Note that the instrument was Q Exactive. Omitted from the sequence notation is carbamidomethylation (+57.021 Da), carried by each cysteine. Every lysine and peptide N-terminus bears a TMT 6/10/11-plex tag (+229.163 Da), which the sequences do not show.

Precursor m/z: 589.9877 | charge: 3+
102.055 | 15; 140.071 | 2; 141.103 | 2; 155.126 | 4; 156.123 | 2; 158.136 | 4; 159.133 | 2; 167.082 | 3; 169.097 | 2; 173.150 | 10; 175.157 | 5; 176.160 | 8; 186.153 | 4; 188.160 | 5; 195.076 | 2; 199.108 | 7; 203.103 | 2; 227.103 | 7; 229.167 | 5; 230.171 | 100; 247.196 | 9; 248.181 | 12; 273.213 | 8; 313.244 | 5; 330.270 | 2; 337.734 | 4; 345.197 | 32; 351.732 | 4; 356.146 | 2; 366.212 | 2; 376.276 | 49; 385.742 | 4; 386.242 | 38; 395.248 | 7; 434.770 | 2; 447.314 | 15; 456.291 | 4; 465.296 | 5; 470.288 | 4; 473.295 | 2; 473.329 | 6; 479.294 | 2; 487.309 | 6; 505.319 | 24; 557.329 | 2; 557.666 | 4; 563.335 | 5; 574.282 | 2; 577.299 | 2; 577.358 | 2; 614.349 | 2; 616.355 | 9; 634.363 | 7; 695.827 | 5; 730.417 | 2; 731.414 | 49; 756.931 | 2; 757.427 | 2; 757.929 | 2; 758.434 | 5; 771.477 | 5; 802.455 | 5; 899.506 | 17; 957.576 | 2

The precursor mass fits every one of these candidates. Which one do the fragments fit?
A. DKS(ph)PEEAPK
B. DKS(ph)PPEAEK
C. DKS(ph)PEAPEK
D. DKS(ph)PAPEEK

D, namely DKS(ph)PAPEEK. The number of matched b and y ions is 6 for A, 6 for B, 6 for C and 9 for D.

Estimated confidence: firm, 99%
Annotated peaks: 376.276 (y(1)), 505.319 (y(2)), 634.363 (y(3)), 731.414 (y(4)), 366.212 (y(4)^2), 802.455 (y(5)), 899.506 (y(6)), 345.197 (b(1)), 351.732 (b(2)^2), 487.309 (y(2)-H2O), 616.355 (y(3)-H2O), 771.477 (b(3)-H3PO4), 386.242 (b(3)-H3PO4^2), 434.770 (b(4)-H3PO4^2), 470.288 (b(5)-H3PO4^2), 557.329 (p-H3PO4^3), 141.103 (internal PA-CO), 169.097 (internal PA), 199.108 (internal PE-CO), 227.103 (internal PE), 356.146 (internal PEE), 102.055 (imm. E), 230.171 (whole tag), 557.666 (p-H3PO4^3 M+1)